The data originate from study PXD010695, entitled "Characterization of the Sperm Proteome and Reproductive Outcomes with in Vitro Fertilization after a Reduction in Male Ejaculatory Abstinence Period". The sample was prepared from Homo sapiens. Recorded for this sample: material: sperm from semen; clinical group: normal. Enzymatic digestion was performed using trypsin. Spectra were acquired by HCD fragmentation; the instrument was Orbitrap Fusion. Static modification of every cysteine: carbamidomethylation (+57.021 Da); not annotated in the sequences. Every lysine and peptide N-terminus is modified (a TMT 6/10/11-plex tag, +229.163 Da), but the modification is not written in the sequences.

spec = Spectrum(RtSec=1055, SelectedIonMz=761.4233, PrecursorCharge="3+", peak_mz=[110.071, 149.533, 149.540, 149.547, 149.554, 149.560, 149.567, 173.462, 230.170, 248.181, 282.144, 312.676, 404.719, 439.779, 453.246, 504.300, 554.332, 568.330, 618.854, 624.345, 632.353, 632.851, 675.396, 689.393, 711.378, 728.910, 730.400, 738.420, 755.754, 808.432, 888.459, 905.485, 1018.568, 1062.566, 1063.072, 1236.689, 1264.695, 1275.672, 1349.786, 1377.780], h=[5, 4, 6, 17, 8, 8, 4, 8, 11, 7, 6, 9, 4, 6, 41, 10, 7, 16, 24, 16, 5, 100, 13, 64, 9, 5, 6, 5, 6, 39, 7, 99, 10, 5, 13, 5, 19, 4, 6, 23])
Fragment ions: b6++ = 632.851, y9+ = 905.485, b7++ = 689.393, y9++ = 453.246, y8+ = 808.432, b7+ = 1377.780, b6+ = 1264.695, b5++ = 568.330, y6+ = 624.345, intact tag = 230.170, b4++ = 504.300, y10+ = 1018.568, y6++ = 312.676, y7+ = 711.378, y9-NH3+ = 888.459, a7+ = 1349.786, PPS internal = 282.144, parent-NH3+++ = 755.754, b3++ = 439.779, b8-H2O++ = 728.910, y12+ = 1275.672, y8++ = 404.719
Proposed sequence: KYQEQELPPSPPSAPR, probability 99%
Formula: C97[13C]8H166N24[15N]2O30 | Share of listed intensity explained: 77% | Cleavages seen: 8 of 15 | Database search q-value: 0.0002 | Order not fixed by the main ion series: K1-Q3, P11-R16